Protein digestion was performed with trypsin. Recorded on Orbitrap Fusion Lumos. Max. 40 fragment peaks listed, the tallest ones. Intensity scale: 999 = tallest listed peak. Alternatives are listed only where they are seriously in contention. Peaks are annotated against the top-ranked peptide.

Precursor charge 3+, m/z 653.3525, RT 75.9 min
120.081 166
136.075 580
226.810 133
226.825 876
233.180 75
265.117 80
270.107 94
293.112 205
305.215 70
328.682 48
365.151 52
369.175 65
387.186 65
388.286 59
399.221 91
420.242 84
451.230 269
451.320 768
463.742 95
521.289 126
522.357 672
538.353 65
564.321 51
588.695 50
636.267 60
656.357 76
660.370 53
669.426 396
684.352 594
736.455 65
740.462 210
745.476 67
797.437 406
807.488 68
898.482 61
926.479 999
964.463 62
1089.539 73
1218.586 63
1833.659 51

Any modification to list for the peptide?
Yes. Modification list: a TMTpro tag on the N-terminus and a TMTpro tag on K11.

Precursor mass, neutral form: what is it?
1957.036 Da, calculated as (m/z − 1.00728) × 3.

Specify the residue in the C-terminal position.
It is lysine (K).

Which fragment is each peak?
y1 +K(tmtpro) at 451.320, y2 +A at 522.357, y3 +F at 669.426, y4 +A at 740.462, b1 +(tmtpro)-D at 420.242, b2 +T at 521.289, b3 +Y at 684.352, b4 +L at 797.437, b5 +E at 926.479, b6 +Y at 1089.539, b7 +E at 1218.586, a3 at 656.357, a5 at 898.482, int(TY) at 265.117, int(EY) at 293.112, imm. F at 120.081, imm. Y at 136.075, tag ion at 305.215

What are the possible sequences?
(tmtpro)-DTYLEYEAFAK(tmtpro)
Probability: 99%
Other possibilities: none

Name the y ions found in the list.
y1, y2, y3 and y4.

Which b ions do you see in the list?
b1, b2, b3, b4, b5, b6 and b7.